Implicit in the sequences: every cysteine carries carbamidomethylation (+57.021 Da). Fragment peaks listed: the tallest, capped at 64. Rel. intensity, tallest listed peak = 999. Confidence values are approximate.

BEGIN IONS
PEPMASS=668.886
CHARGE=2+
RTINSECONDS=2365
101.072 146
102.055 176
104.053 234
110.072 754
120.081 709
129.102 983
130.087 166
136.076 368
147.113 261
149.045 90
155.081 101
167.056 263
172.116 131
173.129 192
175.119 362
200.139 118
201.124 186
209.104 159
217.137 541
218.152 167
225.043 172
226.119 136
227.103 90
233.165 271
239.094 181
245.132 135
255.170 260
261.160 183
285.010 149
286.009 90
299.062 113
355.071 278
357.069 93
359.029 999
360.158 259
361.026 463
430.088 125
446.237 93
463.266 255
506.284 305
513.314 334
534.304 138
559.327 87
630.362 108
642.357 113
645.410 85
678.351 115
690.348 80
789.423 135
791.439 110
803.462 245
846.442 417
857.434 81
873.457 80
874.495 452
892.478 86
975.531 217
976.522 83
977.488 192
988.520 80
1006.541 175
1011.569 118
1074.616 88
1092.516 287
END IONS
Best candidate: (fo)-LIAHAGSLTNLAK (80%)
Matched peaks:
- y1, 147.11
- y2, 218.15
- y8, 803.46
- y9, 874.50
- y10, 1011.57
- y10++, 506.28
- b2, 255.17
- b4, 463.27
- b5, 534.30
- b7, 678.35
- b8, 791.44
- b9, 892.48
- b10, 1006.54
- y1-H2O, 129.10
- y1-NH3, 130.09
- y2-H2O, 200.14
- y2-NH3, 201.12
- b10-H2O, 988.52
- imm. H, 110.07

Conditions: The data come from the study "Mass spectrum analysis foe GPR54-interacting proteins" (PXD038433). The sample was prepared from Mus musculus. The sample: strain: RAW264.7; material: macrophage cell line whole-cell lysate; time: 20 minutes; extract: anti-Gpr54 immunoprecipitation, on-bead tryptic digest. For digestion, trypsin was used. The spectra come from Q Exactive, and fragmentation was by HCD.